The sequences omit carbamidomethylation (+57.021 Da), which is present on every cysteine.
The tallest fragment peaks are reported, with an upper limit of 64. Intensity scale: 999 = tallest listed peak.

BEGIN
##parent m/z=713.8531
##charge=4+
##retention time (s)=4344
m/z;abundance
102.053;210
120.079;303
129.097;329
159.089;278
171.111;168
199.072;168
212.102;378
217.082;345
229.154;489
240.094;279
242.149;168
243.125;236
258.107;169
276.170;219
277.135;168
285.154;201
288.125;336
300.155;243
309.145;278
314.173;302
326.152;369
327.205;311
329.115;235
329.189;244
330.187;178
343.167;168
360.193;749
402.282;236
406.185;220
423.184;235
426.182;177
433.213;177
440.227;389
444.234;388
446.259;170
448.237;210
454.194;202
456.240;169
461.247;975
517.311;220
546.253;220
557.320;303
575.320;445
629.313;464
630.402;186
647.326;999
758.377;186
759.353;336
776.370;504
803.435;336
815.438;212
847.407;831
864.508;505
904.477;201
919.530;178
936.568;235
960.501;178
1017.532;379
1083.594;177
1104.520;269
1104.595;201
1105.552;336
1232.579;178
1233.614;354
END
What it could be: {"FKAVELDTESDGSQIQSGLAEWTGQR": 0.90}
Error: +7.3 ppm
Bond coverage: 9 of 25
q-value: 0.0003
Peak assignments: 647.33 y5; 461.25 y4; 847.41 y7; 776.37 y6; 629.31 y5-H2O; 575.32 b5; 444.23 b8-NH3++; 759.35 y6-NH3; 803.44 b7; 120.08 immonium F; 314.17 internal-LAE; 159.09 immonium W; 300.16 internal-AVE; 276.17 b2; 904.48 b8; 960.50 y8; 242.15 internal-GLA

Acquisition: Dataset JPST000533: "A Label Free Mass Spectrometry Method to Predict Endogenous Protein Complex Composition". The sample is from Arabidopsis thaliana. Peptides were produced with trypsin as the protease.